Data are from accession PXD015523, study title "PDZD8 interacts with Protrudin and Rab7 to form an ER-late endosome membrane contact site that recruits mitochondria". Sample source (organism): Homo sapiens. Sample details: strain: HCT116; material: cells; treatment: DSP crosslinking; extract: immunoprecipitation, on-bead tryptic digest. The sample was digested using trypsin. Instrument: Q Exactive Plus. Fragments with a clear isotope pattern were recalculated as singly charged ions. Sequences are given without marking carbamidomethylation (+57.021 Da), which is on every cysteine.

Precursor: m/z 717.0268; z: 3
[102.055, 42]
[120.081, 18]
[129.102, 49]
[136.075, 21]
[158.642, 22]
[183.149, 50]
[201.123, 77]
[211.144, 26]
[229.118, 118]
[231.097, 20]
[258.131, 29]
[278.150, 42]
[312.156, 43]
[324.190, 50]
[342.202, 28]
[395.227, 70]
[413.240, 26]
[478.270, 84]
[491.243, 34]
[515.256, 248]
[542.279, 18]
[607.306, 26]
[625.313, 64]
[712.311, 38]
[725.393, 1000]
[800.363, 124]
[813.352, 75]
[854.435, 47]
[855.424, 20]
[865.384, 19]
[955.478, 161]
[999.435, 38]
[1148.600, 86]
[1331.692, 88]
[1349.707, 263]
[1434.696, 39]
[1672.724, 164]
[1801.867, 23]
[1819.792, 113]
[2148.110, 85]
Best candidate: EVIAEEEPPTVTEPLPENR (confident)
Mods: none | Chemical formula: C93H149N23O35 | Share of listed intensity explained: 71% | Bonds covered: 9 of 18 | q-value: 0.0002 | Taxon: Homo sapiens | Observed mass: 2148.059 Da | Residues the ladder does not order: E1-V2, P8-V11, P14-L15, P16-R19
Fragment annotation: 102.055 (a1), 183.149 (int. PL-CO), 201.123 (a2), 211.144 (int. PL), 229.118 (b2), 231.097 (int. TE), 258.131 (y4²⁺), 324.190 (b3-H2O), 342.202 (b3), 395.227 (b4-H2O), 413.240 (b4), 515.256 (y4), 542.279 (b5), 625.313 (int. PPTVTE), 725.393 (y6), 800.363 (b7), 854.435 (y7), 955.478 (y8), 1331.692 (y12-H2O), 1349.707 (y12)